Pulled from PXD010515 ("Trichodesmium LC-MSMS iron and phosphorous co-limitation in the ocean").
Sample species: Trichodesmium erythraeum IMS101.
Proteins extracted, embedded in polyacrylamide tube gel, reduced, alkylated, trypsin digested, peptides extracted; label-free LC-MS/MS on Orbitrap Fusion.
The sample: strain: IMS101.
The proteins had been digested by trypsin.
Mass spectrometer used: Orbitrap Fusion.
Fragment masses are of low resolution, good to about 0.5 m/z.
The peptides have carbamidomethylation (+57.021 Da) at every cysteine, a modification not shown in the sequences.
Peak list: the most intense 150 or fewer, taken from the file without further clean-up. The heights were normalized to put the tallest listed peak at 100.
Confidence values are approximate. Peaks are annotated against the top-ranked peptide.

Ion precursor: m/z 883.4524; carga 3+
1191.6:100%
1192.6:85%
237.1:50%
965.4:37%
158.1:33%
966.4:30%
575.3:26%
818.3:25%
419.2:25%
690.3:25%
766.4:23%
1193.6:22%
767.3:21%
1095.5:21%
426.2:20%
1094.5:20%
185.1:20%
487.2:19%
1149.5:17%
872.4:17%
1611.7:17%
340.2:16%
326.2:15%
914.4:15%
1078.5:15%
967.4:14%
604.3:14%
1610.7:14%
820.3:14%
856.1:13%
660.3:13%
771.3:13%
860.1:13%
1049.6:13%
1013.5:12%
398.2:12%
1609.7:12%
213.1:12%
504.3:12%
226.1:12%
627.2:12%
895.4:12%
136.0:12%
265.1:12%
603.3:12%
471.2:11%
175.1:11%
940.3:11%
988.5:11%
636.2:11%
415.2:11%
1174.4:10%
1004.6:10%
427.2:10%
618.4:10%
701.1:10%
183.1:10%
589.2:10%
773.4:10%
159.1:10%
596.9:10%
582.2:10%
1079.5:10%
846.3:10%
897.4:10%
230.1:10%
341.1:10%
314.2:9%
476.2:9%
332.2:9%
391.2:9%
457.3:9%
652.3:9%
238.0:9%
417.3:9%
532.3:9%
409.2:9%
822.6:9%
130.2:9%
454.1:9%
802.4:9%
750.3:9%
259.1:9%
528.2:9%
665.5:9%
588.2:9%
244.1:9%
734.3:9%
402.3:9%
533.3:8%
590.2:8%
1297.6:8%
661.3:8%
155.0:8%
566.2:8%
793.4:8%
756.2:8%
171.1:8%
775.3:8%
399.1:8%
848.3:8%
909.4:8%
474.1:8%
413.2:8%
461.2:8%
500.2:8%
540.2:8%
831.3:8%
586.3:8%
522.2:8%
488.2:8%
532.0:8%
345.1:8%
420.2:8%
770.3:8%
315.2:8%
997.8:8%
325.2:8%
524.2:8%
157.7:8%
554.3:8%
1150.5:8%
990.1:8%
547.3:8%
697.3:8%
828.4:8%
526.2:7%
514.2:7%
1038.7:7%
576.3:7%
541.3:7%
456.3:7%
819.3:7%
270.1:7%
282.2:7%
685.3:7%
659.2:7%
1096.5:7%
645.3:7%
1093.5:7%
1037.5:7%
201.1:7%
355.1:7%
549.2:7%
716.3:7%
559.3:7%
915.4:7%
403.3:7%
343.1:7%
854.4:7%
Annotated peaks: 175.1 [y1] | 419.2 [y3] | 532.3 [y4] | 603.3 [y5] | 766.4 [y6] | 895.4 [y7] | 1037.5 [y9] | 1094.5 [y10] | 1191.6 [y11] | 213.1 [b2] | 326.2 [b3] | 528.2 [b5] | 771.3 [b8] | 872.4 [b9] | 158.1 [y1-NH3] | 514.2 [y4-H2O] | 586.3 [y5-NH3] | 854.4 [b9-H2O] | 185.1 [a2] | 136.0 [imm. Y] | 420.2 [y3 iso1] | 1192.6 [y11 iso1]
Peptide: LVLAMGGETPIEM[Oxidation]VPGAAEYAIPFR [98%]
Modifications: oxidation on M13
Calculated monoisotopic mass: 2647.3390 Da
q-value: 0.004
Protein: demethylphylloquinone reductase (Tery_3661, Q10YF1)
Residues: 108-132
Observed mass: 2647.335 Da
Order taken from the database: L1-V2, A4-M5, G6-E8, P10-V14, P23-F24